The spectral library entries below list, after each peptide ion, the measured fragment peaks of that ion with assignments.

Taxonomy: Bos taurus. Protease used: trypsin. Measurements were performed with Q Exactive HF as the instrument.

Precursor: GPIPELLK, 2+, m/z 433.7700
ion at 66.595, 2 / ion at 70.061, 1 / ion at 70.065, 15 "P immonium" / ion at 72.081, 1 / ion at 75.056, 1 / ion at 84.081, 2 "K-17 immonium" / ion at 86.097, 35 "L/I immonium" / ion at 120.080, 2 / ion at 127.086, 37 "a2" / ion at 129.102, 3 "y1-18"
ion at 130.086, 2 "y1-17" / ion at 136.075, 1 / ion at 143.118, 6 / ion at 147.112, 6 "y1" / ion at 155.081, 100 "b2" / ion at 159.113, 1 / ion at 171.112, 1 / ion at 175.118, 1 / ion at 183.149, 5 "internal PI-28" / ion at 199.107, 1 "internal PE-28"
ion at 211.143, 2 "internal PI" / ion at 212.957, 2 / ion at 227.102, 10 "internal PE" / ion at 240.170, 14 "a3" / ion at 242.186, 1 "y2-18" / ion at 260.196, 5 "y2" / ion at 268.165, 6 "b3" / ion at 300.190, 3 "y5^2" / ion at 340.186, 21 "internal IPE" / ion at 373.280, 8 "y3"
ion at 405.258, 1 "y7^2" / ion at 424.216, 1 / ion at 425.274, 5 / ion at 453.268, 7 "internal IPEL" / ion at 502.326, 2 "y4" / ion at 566.348, 1 / ion at 599.262, 1 / ion at 599.374, 55 "y5" / ion at 712.455, 6 "y6"
Estimated confidence: 0.99

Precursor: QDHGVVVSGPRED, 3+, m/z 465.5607
ion at 102.055, 4 "E immonium" / ion at 110.072, 27 "H immonium" / ion at 129.102, 55 / ion at 130.086, 7 / ion at 145.061, 6 "internal SG" / ion at 147.113, 11 / ion at 171.149, 12 "internal VV-28" / ion at 173.129, 5 / ion at 175.071, 4 / ion at 175.119, 10
ion at 185.103, 9 / ion at 187.108, 5 "internal VS" / ion at 195.088, 8 "internal HG" / ion at 197.165, 7 / ion at 199.143, 9 "internal VV" / ion at 201.124, 6 / ion at 212.957, 5 / ion at 226.154, 8 / ion at 232.141, 8 / ion at 234.638, 10
ion at 237.135, 5 / ion at 244.166, 38 / ion at 246.615, 5 / ion at 255.128, 6 / ion at 258.623, 12 "y4^2" / ion at 284.171, 11 / ion at 287.134, 4 "y5^2" / ion at 290.099, 6 / ion at 296.148, 7 / ion at 304.661, 12
ion at 330.652, 6 "y6^2" / ion at 333.707, 5 / ion at 369.200, 22 / ion at 421.146, 5 "b4-17" / ion at 438.176, 5 "b4" / ion at 440.285, 10 / ion at 468.268, 33 / ion at 492.223, 7 / ion at 509.246, 6 "a5" / ion at 515.258, 7
ion at 516.240, 28 "y4" / ion at 519.229, 9 "b5-18" / ion at 520.218, 13 "b5-17" / ion at 537.242, 30 "b5" / ion at 561.293, 4 / ion at 567.338, 40 / ion at 573.262, 35 "y5" / ion at 576.290, 9 "y11^2" / ion at 591.296, 5 / ion at 608.314, 6 "a6"
ion at 618.294, 11 "b6-18" / ion at 619.284, 11 "b6-17" / ion at 630.283, 62 / ion at 636.309, 50 "b6" / ion at 642.289, 5 "y6-18" / ion at 660.294, 100 "y6" / ion at 666.404, 17 / ion at 703.336, 5 / ion at 729.352, 33 / ion at 735.376, 7 "b7"
ion at 749.395, 6 / ion at 759.365, 17 "y7" / ion at 800.429, 5 / ion at 828.420, 15
Estimated confidence: 0.99

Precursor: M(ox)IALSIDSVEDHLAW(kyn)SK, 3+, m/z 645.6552
ion at 141.102, 6 / ion at 147.112, 8 "y1" / ion at 148.043, 3 / ion at 157.134, 12 "internal IA-28" / ion at 169.133, 36 / ion at 173.128, 25 "internal LS-28" / ion at 175.119, 4 / ion at 185.128, 11 "internal IA" / ion at 195.114, 4 / ion at 197.128, 8 "b2-64"
ion at 201.123, 12 "internal LS" / ion at 212.959, 5 / ion at 233.104, 3 / ion at 233.132, 100 "a2" / ion at 234.144, 19 "y2" / ion at 240.134, 7 / ion at 250.155, 4 / ion at 254.149, 6 "internal ALS-18" / ion at 261.127, 33 "b2" / ion at 268.165, 10 "b3-64"
ion at 272.158, 9 "internal ALS" / ion at 308.197, 4 / ion at 314.151, 3 "b3-18" / ion at 316.151, 9 "internal SID" / ion at 332.163, 42 "b3" / ion at 367.234, 3 / ion at 373.204, 3 "y6^2" / ion at 385.172, 3 / ion at 403.181, 3 "internal SIDS" / ion at 407.190, 5 "y3-17"
ion at 424.216, 8 "y3" / ion at 445.245, 4 "b4" / ion at 495.257, 17 "y4" / ion at 588.294, 9 "y10^2" / ion at 588.786, 8 / ion at 599.970, 8 / ion at 608.339, 10 "y5" / ion at 609.333, 5 / ion at 624.323, 8 "prec-64^3" / ion at 636.794, 5 "y11-18^2"
ion at 693.340, 3 "y12-18^2" / ion at 702.343, 9 "y12^2" / ion at 736.853, 5 "y13-18^2" / ion at 745.401, 10 "y6" / ion at 745.858, 25 "y13^2" / ion at 793.395, 4 "y14-18^2" / ion at 796.346, 4 / ion at 802.400, 12 "y14^2" / ion at 829.418, 3 "b8-18" / ion at 837.923, 12 "y15^2"
ion at 860.419, 12 "y7" / ion at 867.373, 4 / ion at 899.955, 4 / ion at 971.460, 4 "y8-18" / ion at 989.468, 21 "y8" / ion at 996.458, 4 / ion at 1067.502, 4 / ion at 1088.532, 7 "y9" / ion at 1175.563, 13 "y10" / ion at 1180.579, 4
ion at 1272.570, 3 "y11-18" / ion at 1290.589, 22 "y11" / ion at 1404.677, 3 / ion at 1490.700, 6 "y13"
Estimated confidence: 0.90

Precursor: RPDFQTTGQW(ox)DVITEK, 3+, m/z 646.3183
ion at 136.075, 17 / ion at 147.113, 30 "y1" / ion at 175.087, 45 / ion at 175.118, 19 / ion at 185.091, 14 / ion at 185.164, 9 / ion at 186.087, 11 "internal GQ" / ion at 201.087, 10 / ion at 212.103, 9 / ion at 212.963, 23
ion at 221.127, 11 / ion at 244.166, 10 / ion at 254.160, 10 "b2" / ion at 276.158, 11 "y2" / ion at 294.147, 12 / ion at 304.162, 8 / ion at 318.110, 16 "internal W(ox)D" / ion at 353.180, 10 / ion at 364.177, 17 "b6-18^2" / ion at 369.185, 23 "b3"
ion at 377.202, 56 "y3" / ion at 392.194, 9 / ion at 392.689, 9 / ion at 405.697, 12 / ion at 414.702, 30 "b7-18^2" / ion at 417.172, 11 / ion at 443.213, 10 "b8-18^2" / ion at 444.724, 10 "y7-18^2" / ion at 490.290, 31 "y4" / ion at 500.215, 10
ion at 508.752, 11 "y8-18^2" / ion at 509.247, 10 "y8-17^2" / ion at 516.253, 23 "b4" / ion at 533.276, 22 / ion at 582.326, 100 / ion at 589.355, 30 "y5" / ion at 590.344, 9 / ion at 610.281, 11 / ion at 617.289, 9 "b10^2" / ion at 628.308, 38
ion at 629.301, 12 / ion at 637.293, 8 / ion at 644.313, 45 "b5" / ion at 701.327, 9 / ion at 704.382, 42 "y6" / ion at 717.360, 9 / ion at 727.341, 21 "b6-18" / ion at 730.368, 8 / ion at 731.365, 13 / ion at 735.357, 9
ion at 745.361, 27 "b6" / ion at 818.413, 9 "a7" / ion at 828.401, 12 "b7-18" / ion at 833.427, 18 / ion at 846.405, 20 "b7" / ion at 903.419, 25 "b8" / ion at 906.456, 57 "y7" / ion at 907.447, 24 / ion at 1017.481, 11 "y8-17" / ion at 1031.490, 33 "b9"
ion at 1032.479, 19 / ion at 1034.515, 9 "y8" / ion at 1091.545, 31 "y9" / ion at 1092.520, 17
Estimated confidence: 0.90

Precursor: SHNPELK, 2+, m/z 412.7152
ion at 60.045, 4 "a1" / ion at 70.066, 7 "P immonium" / ion at 72.081, 4 / ion at 74.061, 3 / ion at 84.045, 3 "E-18 immonium" / ion at 84.081, 20 "K-17 immonium" / ion at 86.097, 25 "L/I immonium" / ion at 101.107, 2 "K immonium" / ion at 102.055, 4 "E immonium" / ion at 110.071, 11 "H immonium"
ion at 120.081, 2 / ion at 129.102, 33 "y1-18" / ion at 130.086, 22 "y1-17" / ion at 136.076, 3 / ion at 147.113, 38 "y1" / ion at 152.082, 3 / ion at 159.113, 2 / ion at 166.061, 6 / ion at 167.093, 5 / ion at 173.128, 4
ion at 175.119, 2 / ion at 179.093, 4 / ion at 180.077, 2 / ion at 195.091, 4 / ion at 197.104, 14 "a2" / ion at 207.088, 5 "b2-18" / ion at 208.071, 17 / ion at 209.140, 1 / ion at 212.103, 11 "internal NP" / ion at 224.113, 3 "internal HN-28"
ion at 225.098, 100 "b2" / ion at 227.103, 6 "internal PE" / ion at 242.186, 6 "y2-18" / ion at 252.109, 6 "internal HN" / ion at 260.197, 39 "y2" / ion at 260.229, 1 / ion at 269.124, 3 / ion at 280.104, 1 / ion at 321.130, 6 "b3-18" / ion at 322.112, 3 "b3-17"
ion at 323.134, 2 "internal NPE-18" / ion at 324.118, 3 / ion at 339.141, 28 "b3" / ion at 340.187, 4 "internal PEL" / ion at 341.146, 12 "internal NPE" / ion at 369.201, 26 "y6^2" / ion at 371.229, 2 "y3-18" / ion at 374.684, 6 / ion at 377.159, 2 / ion at 386.193, 2
ion at 389.239, 2 "y3" / ion at 395.199, 3 / ion at 403.711, 3 "prec-18^2" / ion at 437.202, 2 / ion at 454.229, 4 "internal NPEL" / ion at 478.205, 3 "internal HNPE" / ion at 486.292, 21 "y4" / ion at 489.174, 2 / ion at 537.240, 2 "a5" / ion at 565.236, 14 "b5"
ion at 582.322, 3 "y5-18" / ion at 583.312, 4 "y5-17" / ion at 600.335, 27 "y5" / ion at 678.317, 3 "b6"
Estimated confidence: 0.99

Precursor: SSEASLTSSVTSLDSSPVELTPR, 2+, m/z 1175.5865
ion at 168.065, 21 / ion at 204.087, 40 / ion at 212.978, 42 / ion at 239.114, 19 / ion at 272.171, 31 "y2" / ion at 303.565, 24 / ion at 345.219, 24 / ion at 373.221, 35 "y3" / ion at 432.449, 26 / ion at 466.084, 23
ion at 615.357, 24 "y5" / ion at 811.464, 45 "y7" / ion at 969.104, 24 / ion at 985.522, 40 "y9" / ion at 1100.545, 67 "y10" / ion at 1300.694, 44 "y12" / ion at 1301.668, 37 / ion at 1401.728, 100 "y13" / ion at 1402.706, 42 / ion at 1500.787, 36 "y14"
ion at 1587.805, 64 "y15" / ion at 1674.859, 48 "y16" / ion at 1675.837, 29 / ion at 1775.905, 48 "y17"
Estimated confidence: 0.99